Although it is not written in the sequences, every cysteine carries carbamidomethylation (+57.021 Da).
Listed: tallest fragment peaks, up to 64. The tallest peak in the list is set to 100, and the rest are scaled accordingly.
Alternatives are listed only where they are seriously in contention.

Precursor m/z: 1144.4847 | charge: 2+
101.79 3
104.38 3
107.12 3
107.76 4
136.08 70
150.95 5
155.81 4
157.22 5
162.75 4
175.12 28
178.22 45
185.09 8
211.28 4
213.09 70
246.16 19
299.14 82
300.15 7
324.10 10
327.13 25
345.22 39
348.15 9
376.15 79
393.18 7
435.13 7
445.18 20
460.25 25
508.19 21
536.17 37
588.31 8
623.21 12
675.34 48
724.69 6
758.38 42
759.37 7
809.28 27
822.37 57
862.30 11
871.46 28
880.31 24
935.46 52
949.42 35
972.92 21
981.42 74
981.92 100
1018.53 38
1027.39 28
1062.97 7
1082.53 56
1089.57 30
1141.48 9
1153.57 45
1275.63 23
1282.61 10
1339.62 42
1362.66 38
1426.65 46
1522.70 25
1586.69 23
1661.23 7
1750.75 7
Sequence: YYPDYCSGEAFIM(+15.99)SQDVAR (0.99)
PTMs: oxidation on M13
Chemical formula: C100H142N24O34S2
Calculated monoisotopic mass: 2286.9562 Da
Explained intensity: 85%
Cleavages seen: 16 of 18
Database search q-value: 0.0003
Annotation: 136.08 [immonium Y] | 175.12 [y1] | 185.09 [internal PD-28] | 213.09 [internal PD] | 246.16 [y2] | 299.14 [a2] | 300.15 [a2 iso1] | 324.10 [internal YC] | 327.13 [b2] | 345.22 [y3] | 348.15 [internal EAF] | 376.15 [internal YPD] | 460.25 [y4] | 536.17 [internal PDYC] | 588.31 [y5] | 623.21 [internal PDYCS] | 675.34 [y6] | 758.38 [y7-64] | 759.37 [y7-64 iso1] | 822.37 [y7] | 862.30 [b6] | 871.46 [y8-64] | 935.46 [y8] | 949.42 [y17-64^2] | 972.92 [y17-17^2] | 981.42 [y17^2] | 981.92 [y17^2 iso1] | 1018.53 [y9-64] | 1062.97 [y18^2] | 1082.53 [y9] | 1089.57 [y10-64] | 1153.57 [y10] | 1275.63 [y12-64] | 1282.61 [y11] | 1339.62 [y12] | 1362.66 [y13-64] | 1426.65 [y13] | 1522.70 [y14-64] | 1586.69 [y14]

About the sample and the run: Conditions of this sample: run type: standard; material: synthetic tryptic peptide pool. Acquired on Orbitrap Fusion ETD with HCD. These are synthetic peptides, not a digest.